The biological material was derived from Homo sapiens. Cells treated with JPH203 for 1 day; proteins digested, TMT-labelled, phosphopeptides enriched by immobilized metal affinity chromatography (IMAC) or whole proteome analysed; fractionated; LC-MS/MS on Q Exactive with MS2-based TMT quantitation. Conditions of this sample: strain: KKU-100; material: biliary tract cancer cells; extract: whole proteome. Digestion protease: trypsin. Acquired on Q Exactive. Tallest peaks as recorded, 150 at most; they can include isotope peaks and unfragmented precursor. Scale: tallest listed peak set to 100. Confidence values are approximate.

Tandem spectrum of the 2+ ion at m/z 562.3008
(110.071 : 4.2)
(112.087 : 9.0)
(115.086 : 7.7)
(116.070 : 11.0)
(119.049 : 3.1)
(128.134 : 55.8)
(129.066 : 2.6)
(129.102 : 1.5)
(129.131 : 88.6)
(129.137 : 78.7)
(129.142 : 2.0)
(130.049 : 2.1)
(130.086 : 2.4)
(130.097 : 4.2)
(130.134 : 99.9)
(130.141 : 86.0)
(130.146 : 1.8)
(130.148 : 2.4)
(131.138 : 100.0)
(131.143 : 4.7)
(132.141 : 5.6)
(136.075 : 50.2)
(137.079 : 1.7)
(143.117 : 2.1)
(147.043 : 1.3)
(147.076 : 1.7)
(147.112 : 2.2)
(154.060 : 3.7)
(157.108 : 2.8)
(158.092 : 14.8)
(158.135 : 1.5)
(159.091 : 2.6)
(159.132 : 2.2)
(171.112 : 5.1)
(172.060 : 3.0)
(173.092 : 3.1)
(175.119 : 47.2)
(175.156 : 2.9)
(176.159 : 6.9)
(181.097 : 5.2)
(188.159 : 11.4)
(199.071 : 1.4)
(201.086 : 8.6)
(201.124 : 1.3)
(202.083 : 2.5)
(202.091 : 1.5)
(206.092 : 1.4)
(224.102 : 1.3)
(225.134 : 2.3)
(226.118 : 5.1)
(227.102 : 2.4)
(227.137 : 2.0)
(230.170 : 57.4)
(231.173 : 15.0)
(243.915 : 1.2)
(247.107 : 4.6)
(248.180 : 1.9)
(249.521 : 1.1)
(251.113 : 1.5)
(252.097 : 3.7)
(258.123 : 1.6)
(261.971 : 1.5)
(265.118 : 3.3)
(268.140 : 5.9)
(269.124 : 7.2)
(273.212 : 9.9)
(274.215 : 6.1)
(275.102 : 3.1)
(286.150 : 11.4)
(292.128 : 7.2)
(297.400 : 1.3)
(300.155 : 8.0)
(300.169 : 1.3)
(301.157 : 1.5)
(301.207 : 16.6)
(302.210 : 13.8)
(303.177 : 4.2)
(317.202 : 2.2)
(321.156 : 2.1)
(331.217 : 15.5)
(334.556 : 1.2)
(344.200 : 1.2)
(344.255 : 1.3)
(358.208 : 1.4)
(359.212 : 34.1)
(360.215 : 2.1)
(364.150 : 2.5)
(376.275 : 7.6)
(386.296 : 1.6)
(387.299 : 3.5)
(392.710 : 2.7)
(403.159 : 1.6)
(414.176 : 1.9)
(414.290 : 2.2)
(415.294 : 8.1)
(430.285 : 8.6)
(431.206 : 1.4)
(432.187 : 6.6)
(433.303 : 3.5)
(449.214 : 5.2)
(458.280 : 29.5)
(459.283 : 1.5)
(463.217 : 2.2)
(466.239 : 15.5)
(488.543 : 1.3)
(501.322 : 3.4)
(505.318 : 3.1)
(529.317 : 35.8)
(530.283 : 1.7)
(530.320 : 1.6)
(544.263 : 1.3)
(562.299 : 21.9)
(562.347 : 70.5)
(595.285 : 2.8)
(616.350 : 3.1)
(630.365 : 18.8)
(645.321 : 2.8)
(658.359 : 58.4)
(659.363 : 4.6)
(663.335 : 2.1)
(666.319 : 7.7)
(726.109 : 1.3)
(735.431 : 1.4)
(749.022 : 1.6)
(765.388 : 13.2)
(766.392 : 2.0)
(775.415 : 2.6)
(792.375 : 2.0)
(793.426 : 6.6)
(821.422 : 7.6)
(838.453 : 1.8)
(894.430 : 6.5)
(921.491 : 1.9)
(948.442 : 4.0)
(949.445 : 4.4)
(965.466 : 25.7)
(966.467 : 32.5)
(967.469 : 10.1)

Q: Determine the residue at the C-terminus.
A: R (arginine).

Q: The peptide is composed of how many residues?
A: Residues: 7.

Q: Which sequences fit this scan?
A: (+229.16)-EVAEYQR
Reliability: almost certain

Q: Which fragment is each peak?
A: R-NH3 immonium = 112.087; reporter = 128.134; reporter = 129.131; reporter = 129.137; reporter = 129.142; reporter = 130.134; reporter = 130.141; reporter = 130.146; reporter = 130.148; reporter = 131.138; reporter = 131.143; reporter M+1 = 132.141; Y immonium = 136.075; Y immonium M+1 = 137.079; int VA-CO = 143.117; y1-H2O = 157.108; y1-NH3 = 158.092; int VA = 171.112; int AE-CO = 173.092; y1 = 175.119; int AE = 201.086; int AE M+1 = 202.091; intact tag = 230.170; intact tag M+1 = 231.173; y2-NH3 = 286.150; int YQ = 292.128; int VAE = 300.155; int VAE M+1 = 301.157; y2 = 303.177; a1 = 331.217; b1 = 359.212; b1 M+1 = 360.215; int AEY = 364.150; a2 = 430.285; y3-NH3 = 449.214; b2 = 458.280; b2 M+1 = 459.283; int VAEY = 463.217; y3 = 466.239; a3 = 501.322; b3 = 529.317; b3 M+1 = 530.320; p^2+ = 562.299; y4 = 595.285; a4 = 630.365; b4 = 658.359; b4 M+1 = 659.363; y5 = 666.319; y6 = 765.388; y6 M+1 = 766.392; a5 = 793.426; b5 = 821.422

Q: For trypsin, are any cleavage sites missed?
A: Missed cleavages: none.